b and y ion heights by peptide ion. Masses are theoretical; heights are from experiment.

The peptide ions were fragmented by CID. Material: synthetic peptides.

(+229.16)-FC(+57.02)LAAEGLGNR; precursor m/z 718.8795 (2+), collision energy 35
mz 289.162 intens 1 "y2"
mz 346.183 intens 4 "y3"
mz 377.239 intens 24 "b1"
mz 459.267 intens 3 "y4"
mz 516.289 intens 100 "y5"
mz 537.269 intens 41 "b2"
mz 645.331 intens 10 "y6"
mz 650.353 intens 45 "b3"
mz 721.390 intens 15 "b4"
mz 787.406 intens 36 "y8"
mz 792.428 intens 41 "b5"
mz 900.490 intens 24 "y9"
mz 921.470 intens 81 "b6"
mz 978.492 intens 31 "b7"
mz 1060.520 intens 45 "y10"
mz 1091.576 intens 19 "b8"
mz 1148.597 intens 9 "b9"
mz 1262.640 intens 15 "b10"

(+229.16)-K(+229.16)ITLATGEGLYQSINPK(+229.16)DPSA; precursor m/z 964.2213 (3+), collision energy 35
mz 389.167 intens 2 "y4"
mz 401.284 intens 1 "b3²⁺"
mz 422.242 intens 2 "y6²⁺"
mz 457.826 intens 2 "b4²⁺"
mz 479.264 intens 3 "y7²⁺"
mz 493.344 intens 1 "b5²⁺"
mz 535.806 intens 1 "y8²⁺"
mz 543.868 intens 5 "b6²⁺"
mz 572.379 intens 3 "b7²⁺"
mz 579.322 intens 3 "y9²⁺"
mz 587.428 intens 4 "b1"
mz 636.900 intens 16 "b8²⁺"
mz 643.351 intens 2 "y10²⁺"
mz 665.411 intens 39 "b9²⁺"
mz 700.512 intens 4 "b2"
mz 721.953 intens 58 "b10²⁺"
mz 724.883 intens 4 "y11²⁺"
mz 746.425 intens 8 "y5"
mz 781.425 intens 2 "y12²⁺"
mz 801.560 intens 4 "b3"
mz 803.484 intens 57 "b11²⁺"
mz 809.936 intens 4 "y13²⁺"
mz 843.477 intens 62 "y6"
mz 867.514 intens 66 "b12²⁺"
mz 874.457 intens 4 "y14²⁺"
mz 902.968 intens 14 "y15²⁺"
mz 911.030 intens 62 "b13²⁺"
mz 914.644 intens 12 "b4"
mz 953.491 intens 4 "y16²⁺"
mz 967.572 intens 4 "b14²⁺"
mz 985.681 intens 9 "b5"
mz 989.010 intens 1 "y17²⁺"
mz 1024.593 intens 100 "b15²⁺"
mz 1045.552 intens 1 "y18²⁺"
mz 1070.604 intens 15 "y8"
mz 1073.120 intens 3 "b16²⁺"
mz 1086.729 intens 6 "b6"
mz 1096.076 intens 2 "y19²⁺"
mz 1143.750 intens 3 "b7"
mz 1152.618 intens 1 "y20²⁺"
mz 1157.636 intens 25 "y9"
mz 1251.749 intens 11 "b17²⁺"
mz 1272.793 intens 7 "b8"
mz 1285.695 intens 9 "y10"
mz 1309.262 intens 25 "b18²⁺"
mz 1329.814 intens 4 "b9"
mz 1442.898 intens 9 "b10"
mz 1448.758 intens 7 "y11"
mz 1605.962 intens 4 "b11"
mz 1618.864 intens 2 "y13"
mz 1734.020 intens 2 "b12"
mz 1934.136 intens 2 "b14"

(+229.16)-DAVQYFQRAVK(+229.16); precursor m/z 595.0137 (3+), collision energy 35
mz 188.642 intens 2 "y1²⁺"
mz 345.197 intens 23 "b1"
mz 351.745 intens 2 "y4²⁺"
mz 376.276 intens 39 "y1"
mz 416.234 intens 18 "b2"
mz 475.344 intens 30 "y2"
mz 489.308 intens 7 "y6²⁺"
mz 515.303 intens 25 "b3"
mz 546.381 intens 47 "y3"
mz 570.840 intens 9 "y7²⁺"
mz 619.330 intens 26 "b8²⁺"
mz 634.869 intens 16 "y8²⁺"
mz 643.361 intens 47 "b4"
mz 654.849 intens 16 "b9²⁺"
mz 684.404 intens 21 "y9²⁺"
mz 702.482 intens 4 "y4"
mz 704.383 intens 23 "b10²⁺"
mz 719.922 intens 100 "y10²⁺"
mz 806.425 intens 51 "b5"
mz 830.541 intens 4 "y5"
mz 953.493 intens 14 "b6"
mz 1081.552 intens 5 "b7"

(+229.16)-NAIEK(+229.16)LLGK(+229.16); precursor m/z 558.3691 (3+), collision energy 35
mz 273.694 intens 2 "y3²⁺"
mz 330.236 intens 2 "y4²⁺"
mz 344.213 intens 25 "b1"
mz 376.276 intens 23 "y1"
mz 415.250 intens 27 "b2"
mz 433.297 intens 81 "y2"
mz 507.821 intens 100 "b5²⁺"
mz 508.865 intens 68 "y5²⁺"
mz 528.334 intens 27 "b3"
mz 546.381 intens 54 "y3"
mz 564.363 intens 66 "b6²⁺"
mz 573.387 intens 18 "y6²⁺"
mz 620.905 intens 71 "b7²⁺"
mz 629.929 intens 42 "y7²⁺"
mz 649.416 intens 13 "b8²⁺"
mz 657.377 intens 41 "b4"
mz 659.465 intens 38 "y4"
mz 665.447 intens 57 "y8²⁺"
mz 1014.635 intens 2 "b5"
mz 1016.723 intens 1 "y5"
mz 1127.719 intens 2 "b6"
mz 1145.766 intens 1 "y6"
mz 1240.803 intens 3 "b7"

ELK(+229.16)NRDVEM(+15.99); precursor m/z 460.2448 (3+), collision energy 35
mz 166.053 intens 25 "y1"
mz 243.134 intens 2 "b2"
mz 295.096 intens 10 "y2"
mz 300.700 intens 1 "b3²⁺"
mz 357.721 intens 2 "b4²⁺"
mz 390.171 intens 3 "y6²⁺"
mz 394.164 intens 2 "y3"
mz 435.772 intens 6 "b5²⁺"
mz 493.285 intens 6 "b6²⁺"
mz 509.191 intens 3 "y4"
mz 542.819 intens 33 "b7²⁺"
mz 568.800 intens 10 "y7²⁺"
mz 600.392 intens 5 "b3"
mz 607.341 intens 100 "b8²⁺"
mz 665.292 intens 2 "y5"
mz 779.335 intens 2 "y6"

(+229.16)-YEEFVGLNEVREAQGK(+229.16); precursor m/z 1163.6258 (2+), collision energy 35
mz 376.276 intens 5 "y1"
mz 393.234 intens 14 "b1"
mz 433.297 intens 15 "y2"
mz 522.276 intens 39 "b2"
mz 561.356 intens 10 "y3"
mz 630.349 intens 1 "y9²⁺"
mz 632.393 intens 27 "y4"
mz 651.319 intens 82 "b3"
mz 686.891 intens 2 "y10²⁺"
mz 715.402 intens 9 "y11²⁺"
mz 761.435 intens 19 "y5"
mz 764.936 intens 4 "y12²⁺"
mz 783.412 intens 4 "b11²⁺"
mz 798.387 intens 84 "b4"
mz 838.470 intens 25 "y13²⁺"
mz 847.933 intens 5 "b12²⁺"
mz 883.452 intens 5 "b13²⁺"
mz 897.456 intens 63 "b5"
mz 902.991 intens 49 "y14²⁺"
mz 917.537 intens 25 "y6"
mz 947.481 intens 14 "b14²⁺"
mz 954.477 intens 45 "b6"
mz 967.513 intens 16 "y15²⁺"
mz 975.992 intens 13 "b15²⁺"
mz 1016.605 intens 86 "y7"
mz 1067.561 intens 31 "b7"
mz 1145.648 intens 21 "y8"
mz 1181.604 intens 22 "b8"
mz 1259.691 intens 36 "y9"
mz 1310.647 intens 43 "b9"
mz 1372.775 intens 18 "y10"
mz 1409.715 intens 14 "b10"
mz 1429.796 intens 100 "y11"
mz 1528.865 intens 35 "y12"
mz 1565.816 intens 10 "b11"
mz 1675.933 intens 30 "y13"
mz 1694.859 intens 14 "b12"
mz 1765.896 intens 8 "b13"
mz 1804.975 intens 15 "y14"
mz 1893.954 intens 11 "b14"
mz 1934.018 intens 12 "y15"
mz 1950.976 intens 7 "b15"

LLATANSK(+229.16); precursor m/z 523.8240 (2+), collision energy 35
mz 227.175 intens 43 "b2"
mz 298.213 intens 24 "b3"
mz 324.698 intens 2 "y4²⁺"
mz 375.221 intens 9 "y5²⁺"
mz 376.276 intens 63 "y1"
mz 399.260 intens 16 "b4"
mz 410.740 intens 76 "y6²⁺"
mz 463.308 intens 47 "y2"
mz 467.282 intens 27 "y7²⁺"
mz 470.297 intens 49 "b5"
mz 577.351 intens 100 "y3"
mz 584.340 intens 8 "b6"
mz 648.388 intens 46 "y4"
mz 671.372 intens 12 "b7"
mz 749.435 intens 71 "y5"
mz 820.473 intens 86 "y6"
mz 933.557 intens 4 "y7"

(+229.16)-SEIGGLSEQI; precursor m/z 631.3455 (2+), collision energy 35
mz 260.160 intens 17 "y2"
mz 317.202 intens 1 "b1"
mz 389.203 intens 5 "y3"
mz 446.245 intens 8 "b2"
mz 476.235 intens 38 "y4"
mz 559.329 intens 40 "b3"
mz 589.319 intens 10 "y5"
mz 616.350 intens 33 "b4"
mz 646.341 intens 5 "y6"
mz 673.372 intens 10 "b5"
mz 703.362 intens 22 "y7"
mz 786.456 intens 100 "b6"
mz 816.446 intens 6 "y8"
mz 873.488 intens 33 "b7"
mz 1002.531 intens 51 "b8"
mz 1130.589 intens 8 "b9"

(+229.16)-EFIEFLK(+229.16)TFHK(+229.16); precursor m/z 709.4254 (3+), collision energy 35
mz 257.171 intens 2 "y2²⁺"
mz 330.705 intens 2 "y3²⁺"
mz 359.213 intens 31 "b1"
mz 376.276 intens 79 "y1"
mz 381.229 intens 1 "y4²⁺"
mz 506.281 intens 27 "b2"
mz 513.335 intens 76 "y2"
mz 559.858 intens 26 "y5²⁺"
mz 616.400 intens 24 "y6²⁺"
mz 619.365 intens 33 "b3"
mz 660.403 intens 40 "y3"
mz 683.413 intens 82 "b7²⁺"
mz 689.934 intens 61 "y7²⁺"
mz 733.937 intens 31 "b8²⁺"
mz 748.408 intens 49 "b4"
mz 754.456 intens 26 "y8²⁺"
mz 761.451 intens 51 "y4"
mz 807.471 intens 67 "b9²⁺"
mz 810.997 intens 38 "y9²⁺"
mz 876.000 intens 40 "b10²⁺"
mz 884.532 intens 100 "y10²⁺"
mz 895.476 intens 24 "b5"
mz 1008.560 intens 18 "b6"
mz 1118.709 intens 7 "y5"
mz 1231.793 intens 2 "y6"
mz 1365.818 intens 3 "b7"
mz 1378.861 intens 2 "y7"
mz 1466.866 intens 3 "b8"
mz 1507.904 intens 1 "y8"
mz 1613.934 intens 5 "b9"

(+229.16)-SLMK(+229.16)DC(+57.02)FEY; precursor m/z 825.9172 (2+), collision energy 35
mz 317.202 intens 4 "b1"
mz 430.286 intens 5 "b2"
mz 459.796 intens 7 "b4²⁺"
mz 517.309 intens 61 "b5²⁺"
mz 561.327 intens 5 "b3"
mz 597.325 intens 17 "b6²⁺"
mz 618.223 intens 1 "y4"
mz 670.859 intens 27 "b7²⁺"
mz 735.380 intens 100 "b8²⁺"
mz 918.585 intens 2 "b4"
mz 1033.612 intens 7 "b5"
mz 1090.508 intens 7 "y6"
mz 1221.548 intens 6 "y7"
mz 1334.632 intens 5 "y8"

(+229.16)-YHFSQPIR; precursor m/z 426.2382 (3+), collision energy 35
mz 175.119 intens 33 "y1"
mz 193.132 intens 3 "y3²⁺"
mz 257.161 intens 2 "y4²⁺"
mz 265.650 intens 21 "b2²⁺"
mz 288.203 intens 3 "y2"
mz 300.677 intens 44 "y5²⁺"
mz 339.184 intens 25 "b3²⁺"
mz 374.211 intens 30 "y6²⁺"
mz 382.700 intens 51 "b4²⁺"
mz 385.256 intens 67 "y3"
mz 393.234 intens 16 "b1"
mz 442.741 intens 4 "y7²⁺"
mz 446.729 intens 30 "b5²⁺"
mz 495.256 intens 15 "b6²⁺"
mz 513.314 intens 27 "y4"
mz 530.292 intens 100 "b2"
mz 551.798 intens 61 "b7²⁺"
mz 600.346 intens 52 "y5"
mz 677.361 intens 17 "b3"
mz 747.415 intens 9 "y6"
mz 764.393 intens 3 "b4"
mz 892.451 intens 2 "b5"

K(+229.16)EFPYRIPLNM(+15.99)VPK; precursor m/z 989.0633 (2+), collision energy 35
mz 343.234 intens 4 "y3"
mz 407.728 intens 1 "y7²⁺"
mz 464.270 intens 3 "y8²⁺"
mz 487.308 intens 56 "b2"
mz 490.269 intens 22 "y4"
mz 542.321 intens 1 "y9²⁺"
mz 582.342 intens 5 "b7²⁺"
mz 604.312 intens 25 "y5"
mz 623.852 intens 2 "y10²⁺"
mz 630.869 intens 11 "b8²⁺"
mz 634.376 intens 6 "b3"
mz 672.379 intens 16 "y11²⁺"
mz 687.411 intens 10 "b9²⁺"
mz 717.396 intens 8 "y6"
mz 731.429 intens 94 "b4"
mz 744.432 intens 17 "b10²⁺"
mz 745.913 intens 20 "y12²⁺"
mz 810.434 intens 2 "y13²⁺"
mz 814.449 intens 11 "y7"
mz 867.484 intens 9 "b12²⁺"
mz 894.492 intens 5 "b5"
mz 916.010 intens 37 "b13²⁺"
mz 927.533 intens 13 "y8"
mz 1050.593 intens 8 "b6"
mz 1083.634 intens 9 "y9"
mz 1163.677 intens 4 "b7"
mz 1246.698 intens 100 "y10"
mz 1260.730 intens 17 "b8"
mz 1343.750 intens 11 "y11"
mz 1373.814 intens 11 "b9"
mz 1487.857 intens 21 "b10"
mz 1490.819 intens 23 "y12"
mz 1619.861 intens 31 "y13"
mz 1634.893 intens 1 "b11"
mz 1831.014 intens 1 "b13"

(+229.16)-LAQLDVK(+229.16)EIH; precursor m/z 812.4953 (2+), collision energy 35
mz 343.254 intens 8 "b1"
mz 414.291 intens 7 "b2"
mz 541.824 intens 1 "y7²⁺"
mz 542.350 intens 12 "b3"
mz 613.897 intens 13 "b7²⁺"
mz 641.372 intens 2 "y9²⁺"
mz 655.434 intens 8 "b4"
mz 678.419 intens 88 "b8²⁺"
mz 734.961 intens 100 "b9²⁺"
mz 755.461 intens 9 "y4"
mz 770.461 intens 43 "b5"
mz 854.530 intens 30 "y5"
mz 869.529 intens 6 "b6"
mz 969.557 intens 11 "y6"
mz 1082.641 intens 7 "y7"
mz 1210.699 intens 5 "y8"
mz 1226.787 intens 3 "b7"
mz 1281.736 intens 13 "y9"
mz 1355.830 intens 4 "b8"
mz 1468.914 intens 11 "b9"

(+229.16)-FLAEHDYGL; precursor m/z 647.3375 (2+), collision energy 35
mz 352.187 intens 2 "y3"
mz 377.239 intens 2 "b1"
mz 402.680 intens 1 "y7²⁺"
mz 414.234 intens 9 "b5²⁺"
mz 459.222 intens 19 "y8²⁺"
mz 467.214 intens 1 "y4"
mz 471.748 intens 100 "b6²⁺"
mz 490.323 intens 4 "b2"
mz 553.279 intens 58 "b7²⁺"
mz 561.360 intens 7 "b3"
mz 581.790 intens 55 "b8²⁺"
mz 604.273 intens 5 "y5"
mz 690.402 intens 14 "b4"
mz 733.315 intens 2 "y6"
mz 804.352 intens 2 "y7"
mz 827.461 intens 8 "b5"
mz 917.436 intens 1 "y8"
mz 942.488 intens 8 "b6"